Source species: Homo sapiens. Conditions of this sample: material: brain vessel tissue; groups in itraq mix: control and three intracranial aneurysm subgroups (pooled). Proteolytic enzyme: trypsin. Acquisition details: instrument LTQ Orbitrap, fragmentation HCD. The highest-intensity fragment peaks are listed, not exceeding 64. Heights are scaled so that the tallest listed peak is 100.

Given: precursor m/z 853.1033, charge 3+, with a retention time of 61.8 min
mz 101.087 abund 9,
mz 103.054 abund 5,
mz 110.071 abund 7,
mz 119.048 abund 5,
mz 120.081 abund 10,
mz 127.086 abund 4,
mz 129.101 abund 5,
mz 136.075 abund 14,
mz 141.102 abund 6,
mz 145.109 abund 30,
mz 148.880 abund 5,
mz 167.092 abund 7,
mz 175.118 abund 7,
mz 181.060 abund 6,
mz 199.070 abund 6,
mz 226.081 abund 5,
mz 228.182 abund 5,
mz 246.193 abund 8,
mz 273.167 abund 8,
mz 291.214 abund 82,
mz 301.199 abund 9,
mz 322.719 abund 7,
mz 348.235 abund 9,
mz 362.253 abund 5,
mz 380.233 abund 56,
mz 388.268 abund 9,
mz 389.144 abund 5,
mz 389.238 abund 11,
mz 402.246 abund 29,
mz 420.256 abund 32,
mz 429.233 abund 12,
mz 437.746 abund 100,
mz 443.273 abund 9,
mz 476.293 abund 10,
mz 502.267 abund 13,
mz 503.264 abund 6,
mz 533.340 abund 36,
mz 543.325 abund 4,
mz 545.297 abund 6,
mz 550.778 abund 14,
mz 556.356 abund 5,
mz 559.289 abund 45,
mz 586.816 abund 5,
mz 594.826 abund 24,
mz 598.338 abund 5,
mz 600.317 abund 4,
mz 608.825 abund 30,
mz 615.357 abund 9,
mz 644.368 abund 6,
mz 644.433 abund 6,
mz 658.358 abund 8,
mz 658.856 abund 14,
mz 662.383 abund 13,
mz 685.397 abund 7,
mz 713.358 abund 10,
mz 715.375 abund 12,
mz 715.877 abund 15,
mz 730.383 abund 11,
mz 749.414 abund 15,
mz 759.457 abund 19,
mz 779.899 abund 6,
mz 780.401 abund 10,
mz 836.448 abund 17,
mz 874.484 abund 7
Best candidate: (itraq4)-QVK(itraq4)DN(deam)ENVVNEYSSELEK(itraq4) - near certain, 99%
Molecular formula: C101[13C]9H177N26[15N]3O40; Matched intensity: 70%; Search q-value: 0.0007; Organism: Homo sapiens; Precursor neutral mass: 2556.288 Da
Peak identities:
b5++: 437.746
y1+: 291.214
b4++: 380.233
b7++: 559.289
y3+: 533.340
y2+: 420.256
intact tag: 145.109
b8++: 608.825
y2-H2O+: 402.246
b4+: 759.457
y6+: 836.448
b10++ isotope: 715.877
y5+: 749.414
imm(Y): 136.075
b7-NH3++: 550.778
b6++: 502.267
y4+: 662.383
b10++: 715.375
b5-NH3++: 429.233
b11++ isotope: 780.401
b9++: 658.358
b1+: 273.167
b3++: 322.719
b5+: 874.484
b11++: 779.899
y4-H2O+: 644.368
b3+: 644.433